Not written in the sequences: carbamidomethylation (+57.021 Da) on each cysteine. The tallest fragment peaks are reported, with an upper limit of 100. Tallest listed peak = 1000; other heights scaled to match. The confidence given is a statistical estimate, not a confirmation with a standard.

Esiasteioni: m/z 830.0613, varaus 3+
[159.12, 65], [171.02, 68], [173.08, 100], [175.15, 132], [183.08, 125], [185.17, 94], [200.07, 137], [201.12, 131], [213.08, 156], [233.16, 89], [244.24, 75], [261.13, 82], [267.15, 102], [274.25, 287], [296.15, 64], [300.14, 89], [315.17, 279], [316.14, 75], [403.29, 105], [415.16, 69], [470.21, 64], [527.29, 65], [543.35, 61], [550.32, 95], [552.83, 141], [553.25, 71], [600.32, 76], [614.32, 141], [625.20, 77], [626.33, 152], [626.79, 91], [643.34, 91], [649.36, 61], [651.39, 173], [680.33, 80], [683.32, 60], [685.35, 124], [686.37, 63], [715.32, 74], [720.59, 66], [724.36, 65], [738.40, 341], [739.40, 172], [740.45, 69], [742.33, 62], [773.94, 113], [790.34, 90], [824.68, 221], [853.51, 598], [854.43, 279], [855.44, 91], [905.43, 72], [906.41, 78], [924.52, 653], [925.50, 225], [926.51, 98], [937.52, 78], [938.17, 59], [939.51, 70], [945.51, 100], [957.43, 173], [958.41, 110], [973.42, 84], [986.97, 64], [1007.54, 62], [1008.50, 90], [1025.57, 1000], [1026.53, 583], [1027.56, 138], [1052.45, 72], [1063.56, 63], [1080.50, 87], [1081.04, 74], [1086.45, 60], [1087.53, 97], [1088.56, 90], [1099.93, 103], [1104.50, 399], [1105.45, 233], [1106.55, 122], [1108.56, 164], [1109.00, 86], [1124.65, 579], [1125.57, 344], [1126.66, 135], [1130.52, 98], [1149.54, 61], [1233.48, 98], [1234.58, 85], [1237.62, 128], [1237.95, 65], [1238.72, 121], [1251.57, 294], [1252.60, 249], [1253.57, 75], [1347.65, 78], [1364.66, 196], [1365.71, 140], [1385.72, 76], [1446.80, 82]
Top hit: AQDPDSAGSQFFIVTADSTFLDR (prob. 0.99)
Modified residues: none; Cleavages seen: 19 of 22; Protein match: peptidylprolyl isomerase (Nmar_1740, A9A2V9); Protein positions: 95-117; Taxon: Nitrosopumilus maritimus; Observed mass: 2487.162 Da; Order taken from the database: A1-Q2, P4-D5, S9-Q10
Assigned peaks: 175.15 = y1; 183.08 = b2-NH3; 200.07 = b2; 315.17 = b3; 403.29 = y3; 527.29 = b5; 550.32 = y4; 552.83 = b11(2+); 614.32 = b6; 626.33 = b12(2+); 651.39 = y5; 685.35 = b7; 686.37 = b7+i; 724.36 = b8-H2O; 738.40 = y6; 739.40 = y6+i; 742.33 = b8; 773.94 = b15-H2O(2+); 853.51 = y7; 854.43 = y7+i; 906.41 = y8-H2O; 924.52 = y8; 925.50 = y8+i; 938.17 = y17(2+); 939.51 = b10-H2O; 957.43 = b10; 958.41 = b10+i; 1007.54 = y9-H2O; 1008.50 = y9-NH3; 1025.57 = y9; 1026.53 = y9+i; 1086.45 = b11-H2O; 1087.53 = y20(2+); 1099.93 = b21(2+); 1104.50 = b11; 1105.45 = b11+i; 1124.65 = y10; 1125.57 = y10+i; 1237.62 = y11; 1251.57 = b12; 1252.60 = b12+i; 1347.65 = b13-NH3; 1364.66 = b13; 1365.71 = b13+i

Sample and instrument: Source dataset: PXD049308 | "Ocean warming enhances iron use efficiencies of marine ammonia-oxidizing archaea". In terms of species, the sample is from Nitrosopumilus maritimus SCM1. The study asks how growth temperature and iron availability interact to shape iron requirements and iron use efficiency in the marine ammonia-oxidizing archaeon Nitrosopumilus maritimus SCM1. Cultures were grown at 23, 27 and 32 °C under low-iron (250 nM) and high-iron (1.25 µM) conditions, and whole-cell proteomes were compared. Mid-exponential cells; proteins extracted by modified bead-beating method, trypsin digested; LC-MS/MS on Dionex nanoLC coupled to Thermo Orbitrap Fusion. Recorded for this sample: strain: SCM1; material: whole cells; medium: trace metal clean medium with 1 mM ammonia. The proteins had been digested by trypsin. Mass spectrometer used: Orbitrap Fusion. Low-resolution MS/MS; allow 0.5 m/z on fragment masses.